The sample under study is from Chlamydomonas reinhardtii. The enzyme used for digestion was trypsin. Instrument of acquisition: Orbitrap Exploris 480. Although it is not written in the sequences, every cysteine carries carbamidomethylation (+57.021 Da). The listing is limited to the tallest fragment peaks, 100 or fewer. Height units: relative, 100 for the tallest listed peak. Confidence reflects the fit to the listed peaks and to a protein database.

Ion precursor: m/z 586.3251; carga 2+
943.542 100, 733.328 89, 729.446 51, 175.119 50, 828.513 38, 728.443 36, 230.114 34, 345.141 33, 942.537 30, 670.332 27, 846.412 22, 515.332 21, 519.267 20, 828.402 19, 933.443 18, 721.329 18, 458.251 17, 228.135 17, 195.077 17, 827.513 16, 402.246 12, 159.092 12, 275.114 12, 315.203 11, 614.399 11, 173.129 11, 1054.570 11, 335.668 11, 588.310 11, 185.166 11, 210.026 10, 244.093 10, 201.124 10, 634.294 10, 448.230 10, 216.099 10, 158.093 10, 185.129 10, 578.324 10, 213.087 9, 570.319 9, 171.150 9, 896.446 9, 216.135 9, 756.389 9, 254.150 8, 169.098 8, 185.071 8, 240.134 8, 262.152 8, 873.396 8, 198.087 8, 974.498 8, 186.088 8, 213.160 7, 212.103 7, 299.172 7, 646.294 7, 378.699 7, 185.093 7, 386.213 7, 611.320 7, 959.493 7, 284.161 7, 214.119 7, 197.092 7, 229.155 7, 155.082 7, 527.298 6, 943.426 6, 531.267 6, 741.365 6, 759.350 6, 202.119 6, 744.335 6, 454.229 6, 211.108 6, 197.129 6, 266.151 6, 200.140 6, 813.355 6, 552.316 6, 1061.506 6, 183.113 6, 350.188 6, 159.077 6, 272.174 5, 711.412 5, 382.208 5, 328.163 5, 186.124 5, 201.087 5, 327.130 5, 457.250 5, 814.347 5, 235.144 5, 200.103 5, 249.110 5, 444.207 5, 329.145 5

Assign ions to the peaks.
y1-NH3 (158.093); y1 (175.119); a2 (202.119); b2-H2O (212.103); b2-NH3 (213.087); b2 (230.114); b3-H2O (327.130); internal DVN (329.145); b3 (345.141); y3 (402.246); b4 (444.207); y4 (515.332); y5 (614.399); y6-NH3 (711.412); y6 (728.443); y7 (827.513); y8 (942.537)

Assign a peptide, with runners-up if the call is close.
TQDVNVINLR
Confidence: 0.99

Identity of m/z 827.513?
The m/z 827.513 peak is y7, meaning the last 7 residues (VNVINLR), charge 1+.

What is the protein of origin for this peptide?
Glycoside hydrolase family 42 N-terminal domain-containing protein (CHLRE_02g117250v5, A0A2K3E3E1), residues 219 to 228.